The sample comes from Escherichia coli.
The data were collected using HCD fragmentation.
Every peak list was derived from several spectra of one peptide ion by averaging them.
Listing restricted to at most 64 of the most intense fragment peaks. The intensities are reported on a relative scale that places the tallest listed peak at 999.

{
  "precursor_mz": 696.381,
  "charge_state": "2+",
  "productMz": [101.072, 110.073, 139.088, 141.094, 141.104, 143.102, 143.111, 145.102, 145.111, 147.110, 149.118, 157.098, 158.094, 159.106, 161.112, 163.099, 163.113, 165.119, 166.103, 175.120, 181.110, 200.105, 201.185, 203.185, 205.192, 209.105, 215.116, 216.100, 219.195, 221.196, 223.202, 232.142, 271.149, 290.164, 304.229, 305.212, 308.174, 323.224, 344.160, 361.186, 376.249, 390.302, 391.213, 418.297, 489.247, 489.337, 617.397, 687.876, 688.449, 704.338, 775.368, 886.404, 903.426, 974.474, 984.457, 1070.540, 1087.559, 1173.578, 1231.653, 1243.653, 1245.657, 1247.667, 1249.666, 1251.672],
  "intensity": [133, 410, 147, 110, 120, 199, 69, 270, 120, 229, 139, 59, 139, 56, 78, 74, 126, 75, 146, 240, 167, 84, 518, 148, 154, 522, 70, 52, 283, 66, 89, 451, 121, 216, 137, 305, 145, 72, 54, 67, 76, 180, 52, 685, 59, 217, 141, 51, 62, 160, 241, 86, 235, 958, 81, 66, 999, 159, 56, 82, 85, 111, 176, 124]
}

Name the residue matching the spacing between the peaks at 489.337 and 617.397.
The separation is 128.060, consistent with glutamine (Q) at residue mass 128.059.

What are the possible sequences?
[iTRAQ8plex]-IAQASQQEGR (prob. 99%)

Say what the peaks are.
mz,ion
175.120,y1
232.142,y2
361.186,y3
489.247,y4
704.338,y6
775.368,y7
974.474,y9
418.297,b1
489.337,b2
617.397,b3
158.094,y1-NH3
215.116,y2-NH3
344.160,y3-NH3
886.404,y8-NH3
390.302,a1
687.876,precursor-NH3^2+
101.072,Q immonium
305.212,cleaved tag